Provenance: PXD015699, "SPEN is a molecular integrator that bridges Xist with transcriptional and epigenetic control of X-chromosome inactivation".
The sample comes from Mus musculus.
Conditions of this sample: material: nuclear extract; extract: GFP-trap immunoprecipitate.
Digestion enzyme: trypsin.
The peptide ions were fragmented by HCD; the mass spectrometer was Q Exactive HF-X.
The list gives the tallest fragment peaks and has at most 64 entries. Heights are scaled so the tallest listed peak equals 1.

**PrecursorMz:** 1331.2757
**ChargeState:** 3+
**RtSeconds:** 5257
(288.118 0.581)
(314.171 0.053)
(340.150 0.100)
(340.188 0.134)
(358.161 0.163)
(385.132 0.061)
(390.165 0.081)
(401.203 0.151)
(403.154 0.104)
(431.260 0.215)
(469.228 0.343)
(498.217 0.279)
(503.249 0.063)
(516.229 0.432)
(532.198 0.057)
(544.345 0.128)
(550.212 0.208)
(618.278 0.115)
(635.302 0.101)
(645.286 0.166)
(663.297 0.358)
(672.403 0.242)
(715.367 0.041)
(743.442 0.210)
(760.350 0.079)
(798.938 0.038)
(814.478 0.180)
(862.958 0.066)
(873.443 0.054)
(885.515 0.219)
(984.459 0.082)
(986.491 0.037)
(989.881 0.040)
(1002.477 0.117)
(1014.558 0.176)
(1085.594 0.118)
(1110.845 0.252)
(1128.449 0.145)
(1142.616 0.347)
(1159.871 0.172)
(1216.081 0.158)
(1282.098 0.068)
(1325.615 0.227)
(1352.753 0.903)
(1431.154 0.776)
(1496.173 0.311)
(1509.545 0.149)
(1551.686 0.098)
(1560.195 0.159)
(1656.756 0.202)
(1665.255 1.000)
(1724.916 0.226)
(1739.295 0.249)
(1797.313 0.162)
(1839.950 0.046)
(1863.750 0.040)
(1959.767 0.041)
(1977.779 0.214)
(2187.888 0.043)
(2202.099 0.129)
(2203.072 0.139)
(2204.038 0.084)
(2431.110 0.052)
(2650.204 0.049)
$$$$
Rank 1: SAELDFPLEEPDSMGGDSGSMDEKDPLGAEAAAGALGQVK
Probability: 99%
Mods: none | Elemental formula: C167H263N43O66S2 | Error: +1.7 ppm | Matched intensity: 72% | Measured neutral mass: 3990.805 Da
Assignments: {"431.260": "y4", "544.345": "y5", "672.403": "y7", "743.442": "y8", "814.478": "y9", "885.515": "y10", "1014.558": "y11", "1085.594": "y12", "1142.616": "y13", "1352.753": "y15", "1724.916": "y18", "862.958": "y18++", "1839.950": "y19", "1216.081": "y26++", "1431.154": "y30++", "1560.195": "y32++", "1665.255": "y34++", "288.118": "b3", "401.203": "b4", "516.229": "b5", "663.297": "b6", "760.350": "b7", "1002.477": "b9", "1551.686": "y32-NH3++", "1656.756": "y34-NH3++", "498.217": "b5-H2O", "645.286": "b6-H2O", "984.459": "b9-H2O", "635.302": "a6", "314.171": "int. AEL", "340.150": "int. ELD-H2O", "340.188": "int. PLE", "358.161": "int. ELD", "469.228": "int. PLEE"}